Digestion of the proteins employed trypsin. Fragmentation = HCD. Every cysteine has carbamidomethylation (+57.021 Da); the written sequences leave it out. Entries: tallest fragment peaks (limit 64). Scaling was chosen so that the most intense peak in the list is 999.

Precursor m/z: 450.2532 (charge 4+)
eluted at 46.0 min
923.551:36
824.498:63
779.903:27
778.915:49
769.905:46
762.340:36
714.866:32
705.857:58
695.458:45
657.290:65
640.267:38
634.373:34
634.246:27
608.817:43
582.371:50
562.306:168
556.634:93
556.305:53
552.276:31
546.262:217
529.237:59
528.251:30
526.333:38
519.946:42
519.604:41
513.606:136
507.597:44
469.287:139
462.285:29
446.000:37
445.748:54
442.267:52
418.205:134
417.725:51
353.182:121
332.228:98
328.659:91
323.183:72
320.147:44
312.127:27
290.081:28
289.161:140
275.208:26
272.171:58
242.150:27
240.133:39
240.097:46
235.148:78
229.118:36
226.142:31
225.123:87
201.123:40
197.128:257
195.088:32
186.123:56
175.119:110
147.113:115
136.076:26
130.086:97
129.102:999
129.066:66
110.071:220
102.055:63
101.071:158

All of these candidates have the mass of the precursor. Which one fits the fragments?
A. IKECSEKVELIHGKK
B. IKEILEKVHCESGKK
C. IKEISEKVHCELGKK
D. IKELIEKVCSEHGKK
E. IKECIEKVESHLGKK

Candidate A.

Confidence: 0.99
Interpreted peaks: immonium E (102.055), immonium H (110.071), y1-H2O (129.102), y1-NH3 (130.086), y1 (147.113), y4^2+ (235.148), y2 (275.208), internal HGK (323.183), y3 (332.228), p-H2O^4+ (445.748), p-NH3^4+ (446.000), y8^2+ (462.285), y4 (469.287), y13^3+ (519.604), y9^2+ (526.333), b9^2+ (552.276), y14^3+ (562.306), y5 (582.371), b10^2+ (608.817), y11^2+ (634.373), y6 (695.458), y13-H2O^2+ (769.905), y13^2+ (778.915), y7 (824.498)